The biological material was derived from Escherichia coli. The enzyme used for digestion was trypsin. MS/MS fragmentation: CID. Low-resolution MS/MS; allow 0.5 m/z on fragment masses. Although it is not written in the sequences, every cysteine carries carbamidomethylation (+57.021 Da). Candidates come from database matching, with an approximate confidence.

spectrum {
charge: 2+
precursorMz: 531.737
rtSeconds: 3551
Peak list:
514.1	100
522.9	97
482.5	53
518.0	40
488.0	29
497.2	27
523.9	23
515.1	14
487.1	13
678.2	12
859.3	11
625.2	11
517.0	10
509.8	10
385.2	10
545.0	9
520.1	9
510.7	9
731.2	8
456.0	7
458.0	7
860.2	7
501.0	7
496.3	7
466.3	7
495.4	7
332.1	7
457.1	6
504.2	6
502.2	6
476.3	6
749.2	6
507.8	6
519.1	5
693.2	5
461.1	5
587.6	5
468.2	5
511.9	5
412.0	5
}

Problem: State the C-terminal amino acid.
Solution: A (alanine).

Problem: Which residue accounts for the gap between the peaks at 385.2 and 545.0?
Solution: The observed gap, 159.8, agrees with the residue mass of cysteine (C) with carbamidomethylation, 160.0.

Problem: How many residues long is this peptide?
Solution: 9 residues in total.

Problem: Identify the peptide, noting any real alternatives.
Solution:
#1 EAIACWQNA (secure, 99%)

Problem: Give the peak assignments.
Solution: 332.1 is y3+, 518.0 is y4+, 678.2 is y5+, 749.2 is y6+, 385.2 is b4+, 545.0 is b5+, 731.2 is b6+, 859.3 is b7+, 501.0 is y4-NH3+, 522.9 is precursor-H2O++, 519.1 is y4+ isotope, 860.2 is b7+ isotope

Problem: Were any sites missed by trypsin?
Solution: Missed cleavages: none.

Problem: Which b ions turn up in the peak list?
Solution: b4, b5, b6 and b7.